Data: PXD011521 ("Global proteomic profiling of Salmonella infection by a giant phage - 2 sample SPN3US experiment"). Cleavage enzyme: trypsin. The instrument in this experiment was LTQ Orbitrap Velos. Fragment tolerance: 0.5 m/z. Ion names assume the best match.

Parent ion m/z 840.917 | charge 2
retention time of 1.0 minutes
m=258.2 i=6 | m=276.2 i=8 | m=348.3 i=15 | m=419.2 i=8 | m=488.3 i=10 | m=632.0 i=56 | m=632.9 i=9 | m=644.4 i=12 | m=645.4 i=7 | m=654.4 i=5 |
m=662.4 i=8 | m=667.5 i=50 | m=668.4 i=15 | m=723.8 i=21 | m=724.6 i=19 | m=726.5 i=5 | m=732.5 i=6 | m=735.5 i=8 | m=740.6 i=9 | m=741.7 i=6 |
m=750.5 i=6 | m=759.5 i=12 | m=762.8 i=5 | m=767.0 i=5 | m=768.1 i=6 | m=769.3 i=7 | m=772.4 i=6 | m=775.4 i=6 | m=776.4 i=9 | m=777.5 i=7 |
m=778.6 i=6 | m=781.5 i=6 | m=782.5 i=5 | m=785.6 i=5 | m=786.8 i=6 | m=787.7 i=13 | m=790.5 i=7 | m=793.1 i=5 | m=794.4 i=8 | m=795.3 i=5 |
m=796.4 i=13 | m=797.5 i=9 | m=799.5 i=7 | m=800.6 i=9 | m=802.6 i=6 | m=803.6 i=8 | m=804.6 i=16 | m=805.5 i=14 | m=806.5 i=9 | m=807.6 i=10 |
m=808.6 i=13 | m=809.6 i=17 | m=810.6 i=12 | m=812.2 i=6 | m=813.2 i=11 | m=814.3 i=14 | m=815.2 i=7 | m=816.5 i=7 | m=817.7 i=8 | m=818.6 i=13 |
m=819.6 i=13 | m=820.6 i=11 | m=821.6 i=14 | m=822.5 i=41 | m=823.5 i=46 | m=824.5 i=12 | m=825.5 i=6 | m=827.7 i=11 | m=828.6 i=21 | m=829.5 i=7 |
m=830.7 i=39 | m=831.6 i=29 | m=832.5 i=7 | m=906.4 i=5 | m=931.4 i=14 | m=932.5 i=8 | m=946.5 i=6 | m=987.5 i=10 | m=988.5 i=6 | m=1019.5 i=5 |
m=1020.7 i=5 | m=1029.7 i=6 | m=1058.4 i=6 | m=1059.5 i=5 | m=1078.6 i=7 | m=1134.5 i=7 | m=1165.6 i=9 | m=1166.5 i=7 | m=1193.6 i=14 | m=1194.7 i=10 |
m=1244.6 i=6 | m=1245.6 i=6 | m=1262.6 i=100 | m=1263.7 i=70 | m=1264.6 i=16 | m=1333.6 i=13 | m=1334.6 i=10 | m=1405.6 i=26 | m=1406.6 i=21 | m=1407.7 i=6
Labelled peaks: 276.2 (y2 +EK) | 644.4 (y5 +RPD) | 931.4 (y7 +TW) | 1078.6 (y8 +F) | 1165.6 (y9 +S) | 1262.6 (y10 +P) | 632.0 (y10 2+) | 1333.6 (y11 +A) | 667.5 (y11 2+) | 723.8 (y12 2+ +I) | 759.5 (y13 2+ +A) | 348.3 (b3 +YAI) | 419.2 (b4 +A) | 1193.6 (b10) | 1405.6 (b12 +PD) | 258.2 (y2-H2O) | 1244.6 (y10-H2O) | 732.5 (b7-H2O) | 1019.5 (b9-H2O) | 488.3 (y4 or a5) | 932.5 (y7 isotope) | 1166.5 (y9 isotope) | 1194.7 (b10 isotope) | 1263.7 (y10 isotope) | 1334.6 (y11 isotope) | 1406.6 (b12 isotope)
Call: YAIAPSFTWRPDEK
Conf.: secure, 99%
Modified residues: none
Bonds covered: 10 of 13
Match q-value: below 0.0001